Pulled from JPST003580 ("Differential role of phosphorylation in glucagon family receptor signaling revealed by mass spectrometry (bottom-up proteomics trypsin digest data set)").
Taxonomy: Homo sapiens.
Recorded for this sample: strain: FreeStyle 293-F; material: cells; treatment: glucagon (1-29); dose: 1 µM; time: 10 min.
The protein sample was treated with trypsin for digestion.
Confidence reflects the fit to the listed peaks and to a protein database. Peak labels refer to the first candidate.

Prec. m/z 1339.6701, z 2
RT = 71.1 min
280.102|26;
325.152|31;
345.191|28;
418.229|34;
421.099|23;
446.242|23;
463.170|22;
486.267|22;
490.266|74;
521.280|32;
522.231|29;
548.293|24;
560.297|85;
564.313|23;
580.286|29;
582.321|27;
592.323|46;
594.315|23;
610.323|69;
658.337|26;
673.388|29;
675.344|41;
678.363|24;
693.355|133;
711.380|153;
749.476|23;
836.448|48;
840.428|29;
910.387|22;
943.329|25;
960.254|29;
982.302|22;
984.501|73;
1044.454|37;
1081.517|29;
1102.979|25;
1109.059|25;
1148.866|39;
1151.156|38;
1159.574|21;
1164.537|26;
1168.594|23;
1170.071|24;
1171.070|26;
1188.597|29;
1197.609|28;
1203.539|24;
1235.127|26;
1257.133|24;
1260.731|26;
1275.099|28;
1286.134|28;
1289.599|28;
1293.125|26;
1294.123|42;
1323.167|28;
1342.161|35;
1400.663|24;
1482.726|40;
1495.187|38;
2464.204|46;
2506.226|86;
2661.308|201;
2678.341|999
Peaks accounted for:
y5: 560.297
y6 +L: 673.388
y7 +Y: 836.448
y12: 1482.726
y16^2: 984.501
y20: 2464.204
b5: 610.323
b6 +T: 711.380
y11-H2O^2: 675.344
b5-H2O: 592.323
b6-H2O: 693.355
precursor: 2678.341
int(PQFI): 486.267
Best candidate: TIFTFTPQFIDQQQFYLALDNK (90%)
Modified residues: none
Theoretical neutral mass: 2677.3428 Da
Precursor error: -6.4 ppm
Matched intensity: 51%
Protein's organism: Homo sapiens
Precursor neutral mass: 2677.326 Da